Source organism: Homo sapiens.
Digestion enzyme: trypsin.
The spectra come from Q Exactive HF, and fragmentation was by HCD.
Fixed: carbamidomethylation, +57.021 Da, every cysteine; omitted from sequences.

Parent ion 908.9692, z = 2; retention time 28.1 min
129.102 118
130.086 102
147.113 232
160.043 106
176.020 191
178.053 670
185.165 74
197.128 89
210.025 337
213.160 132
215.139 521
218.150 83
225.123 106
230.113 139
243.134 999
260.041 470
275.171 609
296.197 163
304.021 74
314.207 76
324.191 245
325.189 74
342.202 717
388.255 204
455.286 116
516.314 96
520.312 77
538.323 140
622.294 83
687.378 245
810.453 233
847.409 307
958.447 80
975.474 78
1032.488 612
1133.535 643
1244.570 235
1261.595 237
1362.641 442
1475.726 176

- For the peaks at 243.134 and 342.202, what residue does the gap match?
  For a gap of 99.068, the match is valine (V), with residue mass 99.068.

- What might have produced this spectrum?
  EIVLTQTGQCGNQIGAK, probability 99%

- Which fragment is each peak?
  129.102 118 y1-H2O
130.086 102 y1-NH3
147.113 232 y1
160.043 106 ?
176.020 191 ?
178.053 670 ?
185.165 74 IV-CO internal
197.128 89 ?
210.025 337 ?
213.160 132 IV internal
215.139 521 a2
218.150 83 y2
225.123 106 b2-H2O
230.113 139 TQ internal
243.134 999 b2
260.041 470 ?
275.171 609 y3
296.197 163 ?
304.021 74 ?
314.207 76 a3
324.191 245 b3-H2O
325.189 74 ?
342.202 717 b3
388.255 204 y4
455.286 116 b4
516.314 96 y5
520.312 77 ?
538.323 140 b5-H2O
622.294 83 y12-H2O²⁺
687.378 245 y7
810.453 233 ?
847.409 307 y8
958.447 80 y9-NH3
975.474 78 y9
1032.488 612 y10
1133.535 643 y11
1244.570 235 y12-NH3
1261.595 237 y12
1362.641 442 y13
1475.726 176 y14

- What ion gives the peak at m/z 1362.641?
  mz=1362.641; ion=y13; description=the last 13 residues (TQTGQCGNQIGAK), charge 1+

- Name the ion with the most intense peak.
  The ion b2 gives the peak at m/z 243.134; it corresponds to the first 2 residues (EI), charge 1+.

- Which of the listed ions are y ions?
  y1, y2, y3, y4, y5, y7, y8, y9, y10, y11, y12, y13 and y14.